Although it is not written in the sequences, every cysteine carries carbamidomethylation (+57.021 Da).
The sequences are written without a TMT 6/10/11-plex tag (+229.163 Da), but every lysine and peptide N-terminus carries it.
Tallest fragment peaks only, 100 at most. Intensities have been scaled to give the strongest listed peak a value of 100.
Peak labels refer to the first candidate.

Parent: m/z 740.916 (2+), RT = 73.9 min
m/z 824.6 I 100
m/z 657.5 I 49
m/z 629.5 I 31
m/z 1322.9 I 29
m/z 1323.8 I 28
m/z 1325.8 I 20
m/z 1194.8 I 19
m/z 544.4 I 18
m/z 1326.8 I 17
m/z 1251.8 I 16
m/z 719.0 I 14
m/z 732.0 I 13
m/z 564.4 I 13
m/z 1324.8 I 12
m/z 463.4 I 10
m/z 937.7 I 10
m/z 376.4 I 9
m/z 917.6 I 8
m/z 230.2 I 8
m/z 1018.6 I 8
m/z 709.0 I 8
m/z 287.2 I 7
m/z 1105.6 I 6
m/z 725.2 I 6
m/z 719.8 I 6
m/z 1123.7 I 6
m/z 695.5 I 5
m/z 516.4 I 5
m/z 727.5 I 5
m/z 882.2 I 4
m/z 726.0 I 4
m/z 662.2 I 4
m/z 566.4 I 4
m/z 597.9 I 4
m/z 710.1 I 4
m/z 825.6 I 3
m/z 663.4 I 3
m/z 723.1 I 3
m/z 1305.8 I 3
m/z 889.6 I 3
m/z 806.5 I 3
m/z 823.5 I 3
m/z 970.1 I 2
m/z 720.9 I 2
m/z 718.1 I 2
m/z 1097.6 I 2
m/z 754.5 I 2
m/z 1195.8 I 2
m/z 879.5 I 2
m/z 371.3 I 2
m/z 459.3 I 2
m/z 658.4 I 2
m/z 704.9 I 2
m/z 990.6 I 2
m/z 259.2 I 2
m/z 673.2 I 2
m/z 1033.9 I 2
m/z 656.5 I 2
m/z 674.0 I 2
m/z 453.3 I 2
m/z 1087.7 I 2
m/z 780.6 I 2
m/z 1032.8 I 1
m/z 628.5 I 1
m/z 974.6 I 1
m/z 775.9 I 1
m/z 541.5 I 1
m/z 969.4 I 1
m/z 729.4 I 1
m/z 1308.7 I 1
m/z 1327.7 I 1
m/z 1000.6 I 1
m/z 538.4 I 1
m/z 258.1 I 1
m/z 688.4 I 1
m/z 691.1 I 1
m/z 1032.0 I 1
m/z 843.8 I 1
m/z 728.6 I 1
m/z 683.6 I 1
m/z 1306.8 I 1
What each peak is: y1 at 376.4; y2 at 463.4; y3 at 564.4; y4 at 727.5; y5 at 824.6; y6 at 937.7; y7 at 1097.6; y8 at 1194.8; y8^2 at 597.9; b1 at 287.2; b3 at 544.4; b4 at 657.5; b5 at 754.5; b6 at 917.6; b7 at 1018.6; b8 at 1105.6; y5-H2O at 806.5; a3 at 516.4; a4 at 629.5; a6 at 889.6; p-H2O^2 at 732.0; b4 isotope at 658.4; y4 isotope at 728.6; y5 isotope at 825.6; y8 isotope at 1195.8
Potential peptides:
1) GPCLPYTSK - 0.99
Modified residues: only the fixed ones | Elemental formula: C61[13C]8H111N13[15N]2O18S | Matched intensity: 56% | Backbone bonds with an ion: 8 of 8 | Protein match: Dymeclin (DYM, Q7RTS9) | Residues: 205-213 | Precursor neutral mass: 1479.817 Da

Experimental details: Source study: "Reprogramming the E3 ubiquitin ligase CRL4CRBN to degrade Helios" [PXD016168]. This sample is of Homo sapiens origin. Sample conditions: run type: fraction series; strain: Jurkat; material: cells; health: T-cell acute lymphoblastic leukemia cell line; time: 4 hours; tmt channels: vehicle (DMSO) x3, ALV1 1 µM, ALV2 1 µM; fraction: 18. enzyme=trypsin. Precursors were fragmented using CID; instrument: Orbitrap Fusion Lumos. The fragment scans are low resolution (about ±0.5 m/z).